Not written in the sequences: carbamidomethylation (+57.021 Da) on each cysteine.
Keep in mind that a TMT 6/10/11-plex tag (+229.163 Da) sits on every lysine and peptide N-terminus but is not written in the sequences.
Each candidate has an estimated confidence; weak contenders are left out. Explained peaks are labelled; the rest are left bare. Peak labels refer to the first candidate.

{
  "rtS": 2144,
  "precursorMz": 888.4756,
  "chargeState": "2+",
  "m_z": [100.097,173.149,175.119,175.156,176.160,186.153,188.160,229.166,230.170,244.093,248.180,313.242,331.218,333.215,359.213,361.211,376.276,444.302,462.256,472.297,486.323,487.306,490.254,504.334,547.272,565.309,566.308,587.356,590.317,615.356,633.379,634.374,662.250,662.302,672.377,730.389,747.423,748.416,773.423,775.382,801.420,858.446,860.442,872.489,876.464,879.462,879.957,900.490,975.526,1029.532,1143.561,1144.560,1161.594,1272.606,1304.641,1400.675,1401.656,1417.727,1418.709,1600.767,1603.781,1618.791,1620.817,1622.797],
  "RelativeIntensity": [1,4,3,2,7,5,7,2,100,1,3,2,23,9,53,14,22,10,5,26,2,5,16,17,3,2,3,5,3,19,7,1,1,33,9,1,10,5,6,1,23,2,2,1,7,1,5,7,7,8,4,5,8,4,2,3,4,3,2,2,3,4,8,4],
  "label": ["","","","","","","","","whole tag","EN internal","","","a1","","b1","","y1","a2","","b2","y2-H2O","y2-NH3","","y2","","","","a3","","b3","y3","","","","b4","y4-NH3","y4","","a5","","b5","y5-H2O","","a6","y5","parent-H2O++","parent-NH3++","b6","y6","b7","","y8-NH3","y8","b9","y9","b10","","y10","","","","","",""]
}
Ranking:
1. ELE[Methyl]GEVENEQK: 90%
Mods: methylation on E3 | Elemental formula: C70[13C]8H128N16[15N]2O28 | Precursor mass error: +0.7 ppm | Share of listed intensity explained: 71% | Backbone bonds with an ion: 10 of 10 | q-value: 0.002

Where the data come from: Organism: Mus musculus. Experimental condition: strain: C57BL/6 background; material: tibialis anterior muscle; health: mixed: healthy and Duchenne muscular dystrophy models; time: 80 weeks of age; multiplexed genotypes: wild type, mdx, mdx52 (3 mice each); fraction: IEF fraction 25. Proteolytic enzyme: trypsin. Measured on Q Exactive (HCD).